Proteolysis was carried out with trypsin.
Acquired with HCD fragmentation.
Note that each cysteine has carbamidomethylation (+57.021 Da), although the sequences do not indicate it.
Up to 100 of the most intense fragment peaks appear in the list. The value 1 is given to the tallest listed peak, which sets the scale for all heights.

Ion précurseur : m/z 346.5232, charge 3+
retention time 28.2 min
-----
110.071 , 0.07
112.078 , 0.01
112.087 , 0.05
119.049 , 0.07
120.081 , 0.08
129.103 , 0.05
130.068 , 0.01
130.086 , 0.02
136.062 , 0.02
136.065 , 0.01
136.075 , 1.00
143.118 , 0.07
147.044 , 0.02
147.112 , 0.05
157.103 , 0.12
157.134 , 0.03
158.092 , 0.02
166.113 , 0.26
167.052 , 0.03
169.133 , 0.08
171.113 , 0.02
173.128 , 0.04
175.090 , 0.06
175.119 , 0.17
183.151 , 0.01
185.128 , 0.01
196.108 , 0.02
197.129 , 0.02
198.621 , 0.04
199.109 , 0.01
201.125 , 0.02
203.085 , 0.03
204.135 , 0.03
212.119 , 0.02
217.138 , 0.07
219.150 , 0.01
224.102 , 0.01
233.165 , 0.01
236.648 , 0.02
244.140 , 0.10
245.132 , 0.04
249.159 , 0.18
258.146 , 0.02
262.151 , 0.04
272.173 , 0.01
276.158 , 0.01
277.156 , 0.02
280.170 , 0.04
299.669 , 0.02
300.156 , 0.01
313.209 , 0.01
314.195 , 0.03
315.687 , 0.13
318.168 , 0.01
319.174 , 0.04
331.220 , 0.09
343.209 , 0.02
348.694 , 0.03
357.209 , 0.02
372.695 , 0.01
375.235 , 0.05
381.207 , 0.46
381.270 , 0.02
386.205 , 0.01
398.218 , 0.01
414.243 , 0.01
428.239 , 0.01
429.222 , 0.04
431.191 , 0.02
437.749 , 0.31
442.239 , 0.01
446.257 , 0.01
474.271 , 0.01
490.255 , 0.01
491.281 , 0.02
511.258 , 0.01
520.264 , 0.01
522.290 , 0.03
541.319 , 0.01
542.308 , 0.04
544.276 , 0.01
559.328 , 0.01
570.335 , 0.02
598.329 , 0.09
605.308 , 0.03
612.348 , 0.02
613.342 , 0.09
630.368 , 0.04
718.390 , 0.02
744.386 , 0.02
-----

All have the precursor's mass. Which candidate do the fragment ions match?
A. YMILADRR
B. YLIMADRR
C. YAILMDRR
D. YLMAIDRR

D
b and y ions with a match: 6 for A, 6 for B, 4 for C and 10 for D.

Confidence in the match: 99%
Annotation: {"175.119": "y1+", "331.220": "y2+", "166.113": "y2++", "559.328": "y4+", "280.170": "y4++", "630.368": "y5+", "315.687": "y5++", "381.207": "y6++", "437.749": "y7++", "277.156": "b2+", "158.092": "y1-NH3+", "313.209": "y2-H2O+", "314.195": "y2-NH3+", "428.239": "y3-H2O+", "429.222": "y3-NH3+", "541.319": "y4-H2O+", "542.308": "y4-NH3+", "613.342": "y5-NH3+", "744.386": "y6-NH3+", "372.695": "y6-NH3++", "249.159": "a2+", "157.134": "AI-CO internal", "175.090": "MA-CO internal", "185.128": "AI internal", "203.085": "MA internal", "217.138": "LM-CO internal", "245.132": "LM internal", "300.156": "AID internal", "112.087": "immonium R-NH3", "136.075": "immonium Y"}